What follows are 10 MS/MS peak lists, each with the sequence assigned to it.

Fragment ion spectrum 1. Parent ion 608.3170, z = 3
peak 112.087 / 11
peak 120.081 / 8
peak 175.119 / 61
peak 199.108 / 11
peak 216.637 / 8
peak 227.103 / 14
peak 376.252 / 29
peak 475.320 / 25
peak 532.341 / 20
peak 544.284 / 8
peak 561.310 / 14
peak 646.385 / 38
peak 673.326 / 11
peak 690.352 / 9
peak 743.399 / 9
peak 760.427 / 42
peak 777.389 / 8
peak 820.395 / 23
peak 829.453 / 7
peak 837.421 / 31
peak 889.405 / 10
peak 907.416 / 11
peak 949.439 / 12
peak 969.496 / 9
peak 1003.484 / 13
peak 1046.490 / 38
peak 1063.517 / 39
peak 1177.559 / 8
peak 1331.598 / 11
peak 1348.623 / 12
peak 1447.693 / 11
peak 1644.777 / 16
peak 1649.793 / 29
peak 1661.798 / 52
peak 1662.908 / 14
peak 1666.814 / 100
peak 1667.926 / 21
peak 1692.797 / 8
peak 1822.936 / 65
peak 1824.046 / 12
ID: (tmtpro)-AVGNNPEFEETRR
Match confidence: 99%
Also possible: none found
Protein: LIM domain-containing protein 1 (LIMD1, A0A9F2NB49)
Protein's organism: Python bivittatus
Observed mass: 1821.929 Da
Ion assignments: 175.12 (y1 +R); 216.64 (y3^2 +TR); 561.31 (y4 +E); 690.35 (y5 +E); 837.42 (y6 +F); 1063.52 (y8 +PE); 1177.56 (y9 +N); 1348.62 (y11 +GN); 1447.69 (y12 +V); 376.25 (b1 +(tmtpro)-A); 475.32 (b2 +V); 532.34 (b3 +G); 646.39 (b4 +N); 760.43 (b5 +N); 544.28 (y4-17); 673.33 (y5-17); 820.40 (y6-17); 949.44 (y7-17); 1046.49 (y8-17); 1331.60 (y11-17); 743.40 (b5-17); 969.50 (b7-17); 1822.94 (precursor); 199.11 (internal PE-28); 227.10 (internal PE); 112.09 (Imm-R-17); 120.08 (Imm-F)

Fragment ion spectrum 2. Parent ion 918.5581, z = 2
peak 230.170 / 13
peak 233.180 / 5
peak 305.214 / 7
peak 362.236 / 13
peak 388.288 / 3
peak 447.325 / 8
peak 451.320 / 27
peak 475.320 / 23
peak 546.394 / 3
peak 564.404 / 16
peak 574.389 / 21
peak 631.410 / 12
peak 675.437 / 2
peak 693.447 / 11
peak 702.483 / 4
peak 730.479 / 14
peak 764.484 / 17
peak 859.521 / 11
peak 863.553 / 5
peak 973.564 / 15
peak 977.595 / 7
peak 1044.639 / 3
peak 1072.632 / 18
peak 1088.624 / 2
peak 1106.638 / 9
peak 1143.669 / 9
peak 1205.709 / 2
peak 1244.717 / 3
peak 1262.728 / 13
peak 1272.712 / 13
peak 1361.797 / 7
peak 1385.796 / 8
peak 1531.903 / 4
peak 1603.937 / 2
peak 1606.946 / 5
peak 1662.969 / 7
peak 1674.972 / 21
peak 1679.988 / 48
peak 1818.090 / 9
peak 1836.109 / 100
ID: (tmtpro)-GIVGVENVAELK(tmtpro)
Match confidence: 99%
Also possible: none found
Protein: Alpha-1,4 glucan phosphorylase (PYGL, A0A9F2R5Y2)
Protein's organism: Python bivittatus
Observed mass: 1835.102 Da
Ion assignments: 451.32 (y1 +K(tmtpro)); 564.40 (y2 +L); 693.45 (y3 +E); 764.48 (y4 +A); 863.55 (y5 +V); 977.60 (y6 +N); 1106.64 (y7 +E); 1205.71 (y8 +V); 1262.73 (y9 +G); 1361.80 (y10 +V); 362.24 (b1 +(tmtpro)-G); 475.32 (b2 +I); 574.39 (b3 +V); 631.41 (b4 +G); 730.48 (b5 +V); 859.52 (b6 +E); 973.56 (b7 +N); 1072.63 (b8 +V); 1143.67 (b9 +A); 1272.71 (b10 +E); 1385.80 (b11 +L); 675.44 (y3-18); 1088.62 (y7-18); 1244.72 (y9-18); 447.33 (a2); 546.39 (a3); 702.48 (a5); 1044.64 (a8); 1836.11 (precursor); 305.21 (tag ion)

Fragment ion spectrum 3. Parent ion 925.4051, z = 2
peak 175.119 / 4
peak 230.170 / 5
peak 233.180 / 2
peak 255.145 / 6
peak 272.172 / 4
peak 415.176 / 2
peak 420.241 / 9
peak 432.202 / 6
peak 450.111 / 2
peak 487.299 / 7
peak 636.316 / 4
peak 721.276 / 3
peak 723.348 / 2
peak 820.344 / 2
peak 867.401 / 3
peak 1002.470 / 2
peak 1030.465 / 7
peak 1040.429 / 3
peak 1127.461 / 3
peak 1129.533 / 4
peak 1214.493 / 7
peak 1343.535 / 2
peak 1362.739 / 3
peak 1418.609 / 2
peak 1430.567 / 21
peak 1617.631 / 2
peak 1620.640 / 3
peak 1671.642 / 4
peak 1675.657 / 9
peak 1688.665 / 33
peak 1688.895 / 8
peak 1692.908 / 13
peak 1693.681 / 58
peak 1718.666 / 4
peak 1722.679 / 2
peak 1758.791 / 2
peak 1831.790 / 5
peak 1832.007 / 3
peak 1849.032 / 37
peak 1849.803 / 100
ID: (tmtpro)-DSESSGYVC(cam)EC(cam)PR
Match confidence: 99%
Also possible: none found
Protein: Basement membrane-specific heparan sulfate proteoglycan core protein (HSPG2, A0A9F5JAX4)
Protein's organism: Python bivittatus
Observed mass: 1848.796 Da
Ion assignments: 175.12 (y1 +R); 272.17 (y2 +P); 432.20 (y3 +C(cam)); 721.28 (y5 +C(cam)E); 820.34 (y6 +V); 1040.43 (y8 +GY); 1127.46 (y9 +S); 1214.49 (y10 +S); 1343.54 (y11 +E); 1430.57 (y12 +S); 420.24 (b1 +(tmtpro)-D); 636.32 (b3 +SE); 723.35 (b4 +S); 867.40 (b6 +SG); 1030.47 (b7 +Y); 1129.53 (b8 +V); 1418.61 (b10 +C(cam)E); 255.15 (y2-17); 415.18 (y3-17); 1002.47 (a7); 1849.80 (precursor); 450.11 (internal C(cam)EC(cam))

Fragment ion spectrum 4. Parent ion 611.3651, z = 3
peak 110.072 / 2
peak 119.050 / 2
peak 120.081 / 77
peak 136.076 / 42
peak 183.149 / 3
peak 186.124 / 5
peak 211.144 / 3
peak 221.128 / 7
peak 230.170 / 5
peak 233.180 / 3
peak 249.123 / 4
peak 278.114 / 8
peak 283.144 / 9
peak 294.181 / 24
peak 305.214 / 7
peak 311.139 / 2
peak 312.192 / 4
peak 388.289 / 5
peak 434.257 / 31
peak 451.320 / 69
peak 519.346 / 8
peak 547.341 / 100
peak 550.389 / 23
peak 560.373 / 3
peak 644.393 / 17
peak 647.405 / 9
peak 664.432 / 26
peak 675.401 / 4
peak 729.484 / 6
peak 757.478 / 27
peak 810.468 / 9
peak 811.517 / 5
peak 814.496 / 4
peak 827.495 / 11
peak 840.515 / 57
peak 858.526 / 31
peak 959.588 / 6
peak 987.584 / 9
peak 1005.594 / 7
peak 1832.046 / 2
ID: (tmtpro)-EIPLTFYNVK(tmtpro)
Match confidence: 99%
Also possible: none found
Protein: Periostin (POSTN, A0A9F2WF84)
Protein's organism: Python bivittatus
Observed mass: 1831.073 Da
Ion assignments: 451.32 (y1 +K(tmtpro)); 550.39 (y2 +V); 664.43 (y3 +N); 827.50 (y4 +Y); 434.26 (b1 +(tmtpro)-E); 547.34 (b2 +I); 644.39 (b3 +P); 757.48 (b4 +L); 858.53 (b5 +T); 1005.59 (b6 +F); 647.41 (y3-17); 810.47 (y4-17); 840.52 (b5-18); 987.58 (b6-18); 519.35 (a2); 729.48 (a4); 183.15 (internal IP-28); 211.14 (internal IP); 221.13 (internal TF-28); 249.12 (internal TF); 278.11 (internal YN); 283.14 (internal FY-28); 294.18 (internal PLT-18); 311.14 (internal FY); 312.19 (internal PLT); 120.08 (Imm-F); 136.08 (Imm-Y); 305.21 (tag ion)

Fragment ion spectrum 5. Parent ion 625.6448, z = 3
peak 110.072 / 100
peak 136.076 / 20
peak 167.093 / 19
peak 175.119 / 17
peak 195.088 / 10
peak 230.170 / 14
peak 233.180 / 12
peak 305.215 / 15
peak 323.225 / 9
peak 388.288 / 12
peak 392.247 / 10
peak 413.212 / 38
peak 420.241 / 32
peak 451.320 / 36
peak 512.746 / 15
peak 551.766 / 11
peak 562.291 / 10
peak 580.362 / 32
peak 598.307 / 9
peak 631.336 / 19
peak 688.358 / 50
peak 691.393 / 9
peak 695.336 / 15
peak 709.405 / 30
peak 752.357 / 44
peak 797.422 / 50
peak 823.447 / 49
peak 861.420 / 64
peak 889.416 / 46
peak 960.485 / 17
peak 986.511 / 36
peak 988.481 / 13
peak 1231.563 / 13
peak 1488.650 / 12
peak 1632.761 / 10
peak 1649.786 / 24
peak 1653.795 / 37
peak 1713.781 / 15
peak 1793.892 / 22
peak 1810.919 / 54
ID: (tmtpro)-DM(ox)QGHYNEEK(tmtpro)
Match confidence: 99%
Also possible: none found
Protein: Plasma protease C1 inhibitor (SERPING1, A0A9F2KUA4)
Protein's organism: Python bivittatus
Observed mass: 1873.913 Da
Ion assignments: 451.32 (y1 +K(tmtpro)); 580.36 (y2 +E); 709.41 (y3 +E); 823.45 (y4 +N); 986.51 (y5 +Y); 562.29 (y6^2 +H); 420.24 (b1 +(tmtpro)-D); 695.34 (b3 +M(ox)Q); 752.36 (b4 +G); 889.42 (b5 +H); 691.39 (y3-18); 631.34 (b3-64); 688.36 (b4-64); 988.48 (b6-64); 1231.56 (b8-64); 392.25 (a1); 861.42 (a5); 167.09 (internal GH-28); 195.09 (internal GH); 110.07 (Imm-H); 136.08 (Imm-Y); 305.22 (tag ion)

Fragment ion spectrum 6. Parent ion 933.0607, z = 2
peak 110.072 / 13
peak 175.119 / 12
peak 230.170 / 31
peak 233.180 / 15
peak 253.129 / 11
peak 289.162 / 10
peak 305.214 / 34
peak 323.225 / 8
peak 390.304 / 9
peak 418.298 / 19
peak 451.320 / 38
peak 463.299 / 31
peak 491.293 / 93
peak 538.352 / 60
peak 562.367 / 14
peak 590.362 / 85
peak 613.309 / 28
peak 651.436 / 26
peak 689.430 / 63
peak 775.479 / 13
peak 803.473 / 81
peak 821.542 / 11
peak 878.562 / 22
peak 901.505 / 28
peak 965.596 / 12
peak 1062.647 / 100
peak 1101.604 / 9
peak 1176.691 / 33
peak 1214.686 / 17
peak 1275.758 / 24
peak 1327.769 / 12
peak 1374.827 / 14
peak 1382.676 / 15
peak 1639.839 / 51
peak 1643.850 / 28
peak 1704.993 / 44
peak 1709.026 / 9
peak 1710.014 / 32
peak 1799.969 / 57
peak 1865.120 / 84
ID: (tmtpro)-WVVNPSGGLISK(tmtpro)
Match confidence: 99%
Also possible: none found
Protein: Sterol carrier protein 2 (SCP2, A0A9F2WCJ2)
Protein's organism: Python bivittatus
Observed mass: 1864.107 Da
Ion assignments: 451.32 (y1 +K(tmtpro)); 538.35 (y2 +S); 651.44 (y3 +I); 821.54 (y5 +GL); 878.56 (y6 +G); 965.60 (y7 +S); 1062.65 (y8 +P); 1176.69 (y9 +N); 1275.76 (y10 +V); 1374.83 (y11 +V); 491.29 (b1 +(tmtpro)-W); 590.36 (b2 +V); 689.43 (b3 +V); 803.47 (b4 +N); 1101.60 (b8); 1214.69 (b9 +L); 1327.77 (b10 +I); 463.30 (a1); 562.37 (a2); 775.48 (a4); 1865.12 (precursor); 305.21 (tag ion)

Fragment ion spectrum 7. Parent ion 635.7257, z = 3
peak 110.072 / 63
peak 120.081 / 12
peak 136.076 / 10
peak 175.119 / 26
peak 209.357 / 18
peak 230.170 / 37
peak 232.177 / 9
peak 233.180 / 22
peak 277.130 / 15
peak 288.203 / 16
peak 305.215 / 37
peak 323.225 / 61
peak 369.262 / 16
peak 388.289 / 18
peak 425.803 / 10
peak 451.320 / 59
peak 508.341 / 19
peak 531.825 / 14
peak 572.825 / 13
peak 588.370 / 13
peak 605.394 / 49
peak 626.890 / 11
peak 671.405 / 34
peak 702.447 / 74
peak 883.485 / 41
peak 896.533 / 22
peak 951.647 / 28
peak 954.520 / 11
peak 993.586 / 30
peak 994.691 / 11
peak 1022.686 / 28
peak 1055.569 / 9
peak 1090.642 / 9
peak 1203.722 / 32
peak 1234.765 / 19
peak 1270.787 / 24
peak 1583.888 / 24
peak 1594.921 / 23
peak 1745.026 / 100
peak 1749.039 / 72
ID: (tmtpro)-K(tmtpro)ITAPDGYK(tmtpro)
Match confidence: 98%
Also possible: none found
Protein: Nuclear RNA export factor 1 (NXF1, A0A9F2R9P7)
Protein's organism: Python bivittatus
Observed mass: 1904.155 Da
Ion assignments: 451.32 (y1 +K(tmtpro)); 671.41 (y3 +GY); 883.49 (y5 +PD); 954.52 (y6 +A); 1055.57 (y7 +T); 369.26 (b1^2 +(tmtpro)-K(tmtpro)); 425.80 (b2^2 +I); 951.65 (b3 +T); 1022.69 (b4 +A); 1234.77 (b6 +PD); 994.69 (a4); 136.08 (Imm-Y); 305.22 (tag ion)

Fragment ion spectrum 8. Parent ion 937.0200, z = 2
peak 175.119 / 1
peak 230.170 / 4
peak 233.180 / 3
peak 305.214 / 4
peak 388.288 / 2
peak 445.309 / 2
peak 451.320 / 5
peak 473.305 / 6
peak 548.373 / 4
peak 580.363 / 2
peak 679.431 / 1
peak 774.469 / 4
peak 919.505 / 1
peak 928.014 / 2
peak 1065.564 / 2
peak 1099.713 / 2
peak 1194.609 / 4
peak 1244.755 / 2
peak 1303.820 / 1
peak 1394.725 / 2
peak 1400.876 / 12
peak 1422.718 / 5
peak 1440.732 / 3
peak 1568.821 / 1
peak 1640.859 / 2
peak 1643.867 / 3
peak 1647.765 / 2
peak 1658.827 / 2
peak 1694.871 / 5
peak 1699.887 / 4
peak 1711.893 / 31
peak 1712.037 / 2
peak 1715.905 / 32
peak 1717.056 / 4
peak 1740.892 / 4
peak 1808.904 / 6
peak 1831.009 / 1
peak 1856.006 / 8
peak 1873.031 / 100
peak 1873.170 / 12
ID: (tmtpro)-AREQFEEVEK(tmtpro)
Match confidence: 90%
Also possible: none found
Protein: Glucosidase 2 subunit beta (PRKCSH, A0A9F2MX64)
Protein's organism: Python bivittatus
Observed mass: 1872.025 Da
Ion assignments: 451.32 (y1 +K(tmtpro)); 580.36 (y2 +E); 679.43 (y3 +V); 1065.56 (b6); 1194.61 (b7 +E); 1422.72 (b9 +VE); 1394.73 (a9); 928.01 (precursor-18^2); 1873.03 (precursor); 305.21 (tag ion)

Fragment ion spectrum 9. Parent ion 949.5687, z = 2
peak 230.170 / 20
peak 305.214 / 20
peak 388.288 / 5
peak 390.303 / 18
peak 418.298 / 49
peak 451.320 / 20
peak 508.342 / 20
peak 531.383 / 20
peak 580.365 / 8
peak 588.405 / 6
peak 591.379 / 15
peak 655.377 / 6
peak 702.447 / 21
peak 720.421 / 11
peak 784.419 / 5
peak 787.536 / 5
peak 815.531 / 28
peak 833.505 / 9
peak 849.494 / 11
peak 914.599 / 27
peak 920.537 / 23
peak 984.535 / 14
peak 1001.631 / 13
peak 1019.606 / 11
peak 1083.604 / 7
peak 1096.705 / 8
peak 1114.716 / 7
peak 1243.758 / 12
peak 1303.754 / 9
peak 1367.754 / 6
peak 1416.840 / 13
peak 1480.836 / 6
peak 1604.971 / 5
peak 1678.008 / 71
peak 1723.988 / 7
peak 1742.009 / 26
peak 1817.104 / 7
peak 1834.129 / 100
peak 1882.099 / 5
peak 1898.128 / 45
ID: (tmtpro)-ILGNLVSLEM(ox)GK(tmtpro)
Match confidence: 99%
Also possible: none found
Protein: Alpha-aminoadipic semialdehyde dehydrogenase (ALDH7A1, A0A9F2KV25)
Protein's organism: Python bivittatus
Observed mass: 1897.123 Da
Ion assignments: 451.32 (y1 +K(tmtpro)); 508.34 (y2 +G); 655.38 (y3 +M(ox)); 784.42 (y4 +E); 984.54 (y6 +SL); 1083.60 (y7 +V); 1367.75 (y10 +GNL); 1480.84 (y11 +L); 418.30 (b1 +(tmtpro)-I); 531.38 (b2 +L); 588.41 (b3 +G); 702.45 (b4 +N); 815.53 (b5 +L); 914.60 (b6 +V); 1001.63 (b7 +S); 1114.72 (b8 +L); 1243.76 (b9 +E); 591.38 (y3-64); 720.42 (y4-64); 833.51 (y5-64); 920.54 (y6-64); 1019.61 (y7-64); 1303.75 (y10-64); 1416.84 (y11-64); 1096.71 (b8-18); 390.30 (a1); 787.54 (a5); 1898.13 (precursor); 305.21 (tag ion)

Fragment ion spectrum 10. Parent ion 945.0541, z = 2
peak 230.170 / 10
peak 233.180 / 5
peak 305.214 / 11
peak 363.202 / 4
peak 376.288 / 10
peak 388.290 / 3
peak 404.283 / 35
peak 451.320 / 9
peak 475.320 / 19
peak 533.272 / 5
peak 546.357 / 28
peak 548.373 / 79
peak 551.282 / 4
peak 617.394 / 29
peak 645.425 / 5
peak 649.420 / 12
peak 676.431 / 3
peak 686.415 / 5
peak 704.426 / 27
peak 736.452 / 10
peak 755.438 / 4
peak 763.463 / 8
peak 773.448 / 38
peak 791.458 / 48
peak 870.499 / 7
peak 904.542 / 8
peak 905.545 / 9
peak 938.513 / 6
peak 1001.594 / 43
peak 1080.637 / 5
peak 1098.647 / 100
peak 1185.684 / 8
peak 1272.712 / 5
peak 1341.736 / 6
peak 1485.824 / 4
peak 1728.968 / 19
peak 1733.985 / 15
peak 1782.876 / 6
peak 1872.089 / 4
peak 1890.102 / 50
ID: (tmtpro)-VAAASSPPPASTPK(tmtpro)
Match confidence: 99%
Also possible: none found
Protein: Neural cell adhesion molecule 1 (NCAM1, A0A9F5MQT0)
Protein's organism: Python bivittatus
Observed mass: 1888.094 Da
Ion assignments: 451.32 (y1 +K(tmtpro)); 548.37 (y2 +P); 649.42 (y3 +T); 736.45 (y4 +S); 904.54 (y6 +PA); 1001.59 (y7 +P); 1098.65 (y8 +P); 1185.68 (y9 +S); 1272.71 (y10 +S); 1485.82 (y13 +AAA); 404.28 (b1 +(tmtpro)-V); 475.32 (b2 +A); 546.36 (b3 +A); 617.39 (b4 +A); 704.43 (b5 +S); 791.46 (b6 +S); 1341.74 (b12); 1080.64 (y8-18); 686.42 (b5-18); 773.45 (b6-18); 870.50 (b7-18); 376.29 (a1); 676.43 (a5); 763.46 (a6); 363.20 (internal PPPA); 551.28 (internal PPPAST); 305.21 (tag ion); 905.55 (y6 isotope)

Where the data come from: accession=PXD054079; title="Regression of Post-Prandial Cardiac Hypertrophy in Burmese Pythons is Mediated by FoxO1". The sample analysed here came from Python bivittatus. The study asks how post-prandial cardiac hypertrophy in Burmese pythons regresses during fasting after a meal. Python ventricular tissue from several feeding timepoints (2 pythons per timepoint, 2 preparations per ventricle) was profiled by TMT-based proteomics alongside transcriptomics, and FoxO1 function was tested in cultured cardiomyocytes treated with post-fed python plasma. Proteins were digested with trypsin. Mass spectrometer: Q Exactive HF-X. Fragment m/z values are singly charged equivalents where a charge could be assigned, and as recorded otherwise.